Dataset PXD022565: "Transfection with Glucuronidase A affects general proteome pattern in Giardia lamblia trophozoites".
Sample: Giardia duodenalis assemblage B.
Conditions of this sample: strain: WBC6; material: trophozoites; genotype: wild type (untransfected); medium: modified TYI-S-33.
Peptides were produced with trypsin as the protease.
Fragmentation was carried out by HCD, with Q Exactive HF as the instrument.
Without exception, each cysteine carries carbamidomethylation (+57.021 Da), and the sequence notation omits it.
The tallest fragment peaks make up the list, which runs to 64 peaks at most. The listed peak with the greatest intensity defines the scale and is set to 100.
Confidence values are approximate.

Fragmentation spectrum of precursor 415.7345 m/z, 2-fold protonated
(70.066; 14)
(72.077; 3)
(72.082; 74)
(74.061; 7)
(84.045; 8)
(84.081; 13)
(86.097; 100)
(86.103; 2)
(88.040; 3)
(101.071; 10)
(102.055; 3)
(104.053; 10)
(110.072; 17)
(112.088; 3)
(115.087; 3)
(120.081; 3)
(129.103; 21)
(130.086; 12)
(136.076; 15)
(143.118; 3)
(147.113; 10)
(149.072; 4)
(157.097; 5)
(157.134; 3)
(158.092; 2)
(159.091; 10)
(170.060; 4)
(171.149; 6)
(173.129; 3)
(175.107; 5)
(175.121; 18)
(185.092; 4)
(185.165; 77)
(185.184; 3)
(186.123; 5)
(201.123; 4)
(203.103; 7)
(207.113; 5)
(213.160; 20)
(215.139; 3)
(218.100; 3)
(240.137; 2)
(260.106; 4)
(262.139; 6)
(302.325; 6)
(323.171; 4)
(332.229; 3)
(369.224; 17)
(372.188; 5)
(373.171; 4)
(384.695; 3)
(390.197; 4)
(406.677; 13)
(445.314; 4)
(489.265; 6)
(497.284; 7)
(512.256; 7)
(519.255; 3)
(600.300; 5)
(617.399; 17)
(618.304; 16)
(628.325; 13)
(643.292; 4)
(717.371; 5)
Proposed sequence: LVEVQDK
Estimated probability: 99%
Competing matches: none
Modifications: none; Calculated mass: 829.4545 Da; Observed mass: 829.454 Da
Identified fragments: 72.082 (V immonium), 84.045 (E-H2O immonium), 84.081 (K-NH3 immonium), 86.097 (L/I immonium), 88.040 (D immonium), 101.071 (Q immonium), 102.055 (E immonium), 129.103 (y1-H2O), 130.086 (y1-NH3), 147.113 (y1), 185.165 (a2), 213.160 (b2), 262.139 (y2), 372.188 (y3-H2O), 373.171 (y3-NH3), 390.197 (y3), 489.265 (y4), 600.300 (y5-H2O), 618.304 (y5), 717.371 (y6)